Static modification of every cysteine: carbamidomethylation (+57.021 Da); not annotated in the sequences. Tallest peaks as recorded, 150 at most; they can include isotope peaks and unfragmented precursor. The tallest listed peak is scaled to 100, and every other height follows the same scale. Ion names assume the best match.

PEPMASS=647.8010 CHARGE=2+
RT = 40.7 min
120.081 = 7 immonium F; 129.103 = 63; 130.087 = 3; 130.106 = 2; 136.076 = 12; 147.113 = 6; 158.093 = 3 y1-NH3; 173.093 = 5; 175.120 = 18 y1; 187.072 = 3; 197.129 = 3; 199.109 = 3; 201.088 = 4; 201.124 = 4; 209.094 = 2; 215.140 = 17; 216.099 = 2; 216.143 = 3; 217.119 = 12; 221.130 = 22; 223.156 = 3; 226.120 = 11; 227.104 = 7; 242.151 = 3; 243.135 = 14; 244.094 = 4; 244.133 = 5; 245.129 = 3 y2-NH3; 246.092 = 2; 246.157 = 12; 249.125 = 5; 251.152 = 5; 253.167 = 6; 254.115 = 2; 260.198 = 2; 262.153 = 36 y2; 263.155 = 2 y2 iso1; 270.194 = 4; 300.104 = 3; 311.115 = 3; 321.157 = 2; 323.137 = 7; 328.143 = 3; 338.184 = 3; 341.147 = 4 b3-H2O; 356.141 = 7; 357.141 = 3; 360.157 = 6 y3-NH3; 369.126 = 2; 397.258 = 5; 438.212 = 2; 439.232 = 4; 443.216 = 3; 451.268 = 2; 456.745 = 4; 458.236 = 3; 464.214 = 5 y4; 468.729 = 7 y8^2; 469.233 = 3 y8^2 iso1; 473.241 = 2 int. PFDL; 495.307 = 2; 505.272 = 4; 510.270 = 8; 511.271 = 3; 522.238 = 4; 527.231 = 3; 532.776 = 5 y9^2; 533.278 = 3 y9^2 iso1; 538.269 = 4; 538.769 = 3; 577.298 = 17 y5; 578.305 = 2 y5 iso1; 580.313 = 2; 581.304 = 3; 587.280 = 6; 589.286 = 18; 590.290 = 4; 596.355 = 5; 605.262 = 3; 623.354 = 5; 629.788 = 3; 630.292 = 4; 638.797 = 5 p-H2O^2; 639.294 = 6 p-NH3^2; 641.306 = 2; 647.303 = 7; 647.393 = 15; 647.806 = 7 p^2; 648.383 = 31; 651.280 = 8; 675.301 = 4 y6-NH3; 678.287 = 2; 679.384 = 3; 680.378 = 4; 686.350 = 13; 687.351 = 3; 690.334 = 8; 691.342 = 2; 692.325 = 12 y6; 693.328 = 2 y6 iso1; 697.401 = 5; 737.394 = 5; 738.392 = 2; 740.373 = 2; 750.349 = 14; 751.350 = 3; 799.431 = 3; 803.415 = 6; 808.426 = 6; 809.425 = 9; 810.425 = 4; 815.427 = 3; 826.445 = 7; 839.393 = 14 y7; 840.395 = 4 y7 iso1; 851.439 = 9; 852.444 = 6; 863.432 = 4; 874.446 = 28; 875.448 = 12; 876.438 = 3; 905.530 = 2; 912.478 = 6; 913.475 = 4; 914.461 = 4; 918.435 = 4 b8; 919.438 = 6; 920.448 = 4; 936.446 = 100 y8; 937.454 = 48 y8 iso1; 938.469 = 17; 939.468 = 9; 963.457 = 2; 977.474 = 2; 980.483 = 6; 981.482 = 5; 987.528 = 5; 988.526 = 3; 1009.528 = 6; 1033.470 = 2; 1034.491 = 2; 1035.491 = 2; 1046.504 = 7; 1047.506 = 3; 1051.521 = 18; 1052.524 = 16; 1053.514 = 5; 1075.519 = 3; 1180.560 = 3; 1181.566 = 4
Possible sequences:
- DDKPFDLSDSR	firm, 99%
PTMs: none | Calculated monoisotopic mass: 1293.5837 Da | Matched intensity: 30% | Bonds covered: 9 of 10 | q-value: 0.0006
Likely co-fragmented peptide: LRPQTYDLQESNVHLK [z=3] - 147.113 [y1], 260.198 [y2], 270.194 [b2], 397.258 [y3], 495.307 [b4], 596.355 [b5], 697.401 [y6], 826.445 [y7], 874.446 [b7], 987.528 [b8]

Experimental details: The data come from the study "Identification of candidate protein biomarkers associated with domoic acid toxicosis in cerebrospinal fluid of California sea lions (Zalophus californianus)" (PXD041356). Sample origin: Zalophus californianus. Proteomics of cerebrospinal fluid from stranded California sea lions to find candidate biomarkers of domoic acid toxicosis. Animals were grouped as acute toxicosis (n=8), chronic toxicosis (n=19) or no toxicosis (n=13), with 40 post-mortem CSF samples analysed label-free. Conditions of this sample: material: cerebrospinal fluid; setting: stranded animals in rehabilitation, collected post-mortem. The proteins were cleaved with trypsin. MS used: Orbitrap Fusion Lumos.